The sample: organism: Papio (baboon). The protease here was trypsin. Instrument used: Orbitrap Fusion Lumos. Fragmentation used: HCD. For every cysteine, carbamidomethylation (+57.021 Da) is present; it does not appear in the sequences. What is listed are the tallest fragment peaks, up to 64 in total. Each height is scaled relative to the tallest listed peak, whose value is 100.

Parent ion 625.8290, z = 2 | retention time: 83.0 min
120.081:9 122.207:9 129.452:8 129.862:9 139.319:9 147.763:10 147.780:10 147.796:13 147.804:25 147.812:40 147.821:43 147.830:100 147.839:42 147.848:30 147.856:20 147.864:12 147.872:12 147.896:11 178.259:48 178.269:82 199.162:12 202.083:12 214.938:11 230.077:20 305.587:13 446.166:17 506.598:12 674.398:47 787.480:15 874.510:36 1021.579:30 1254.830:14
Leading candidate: NDFSIWSILR (confidence 90%)
Modifications: none
Formula: C58H87N15O16
Calculated mass: 1249.6455 Da
Mass error: -1.7 ppm
Share of listed intensity explained: 24%
Source protein: Oxysterol-binding protein (OSBPL1A, A0A096NFH2)
Position in protein: 544-553
Order taken from the database: N1-D2, W6-R10
Fragment ions: 674.398 -> y5, 787.480 -> y6, 874.510 -> y7, 1021.579 -> y8, 230.077 -> b2, 446.166 -> b4-H2O, 202.083 -> a2, 120.081 -> immonium F